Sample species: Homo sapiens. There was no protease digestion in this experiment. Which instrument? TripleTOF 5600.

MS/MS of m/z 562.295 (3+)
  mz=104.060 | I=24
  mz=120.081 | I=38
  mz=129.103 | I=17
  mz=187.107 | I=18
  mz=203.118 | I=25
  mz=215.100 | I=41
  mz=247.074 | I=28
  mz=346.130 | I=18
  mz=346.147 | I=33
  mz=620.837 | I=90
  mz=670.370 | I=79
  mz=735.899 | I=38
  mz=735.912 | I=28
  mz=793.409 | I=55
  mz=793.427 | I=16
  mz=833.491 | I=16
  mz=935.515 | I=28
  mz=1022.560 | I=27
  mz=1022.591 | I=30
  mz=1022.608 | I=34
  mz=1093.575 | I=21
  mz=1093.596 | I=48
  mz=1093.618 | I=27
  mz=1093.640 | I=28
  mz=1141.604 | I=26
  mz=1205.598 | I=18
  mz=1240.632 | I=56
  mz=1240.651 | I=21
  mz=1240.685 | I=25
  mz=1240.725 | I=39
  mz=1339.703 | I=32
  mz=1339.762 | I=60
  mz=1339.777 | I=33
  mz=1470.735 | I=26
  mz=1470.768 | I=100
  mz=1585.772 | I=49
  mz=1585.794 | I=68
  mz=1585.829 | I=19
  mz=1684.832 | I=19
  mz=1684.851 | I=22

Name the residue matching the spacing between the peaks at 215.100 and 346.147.
Peak-to-peak difference 131.047; matches methionine (M), residue mass 131.040.

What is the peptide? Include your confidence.
VDMVFASFIRKASDV - 0.99

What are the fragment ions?
935.52 y_8, 1022.56 y_9, 1093.60 y_10, 1240.69 y_11, 620.84 y_11^2+, 1339.76 y_12, 670.37 y_12^2+, 1470.77 y_13, 735.90 y_13^2+, 1585.79 y_14, 793.41 y_14^2+, 215.10 b_2, 346.15 b_3, 187.11 a_2, 1684.85 prec, 247.07 DM internal, 120.08 imm F

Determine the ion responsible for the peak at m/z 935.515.
m/z 935.515, ion y_8, the last 8 residues (FIRKASDV), charge 1+.

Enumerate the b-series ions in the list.
b2 and b3.

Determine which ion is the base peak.
m/z 1470.768 is assigned as y_13, that is, the last 13 residues (MVFASFIRKASDV), charge 1+.

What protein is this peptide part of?
Pyruvate kinase PKM (PKM, P14618), residues 237 to 251.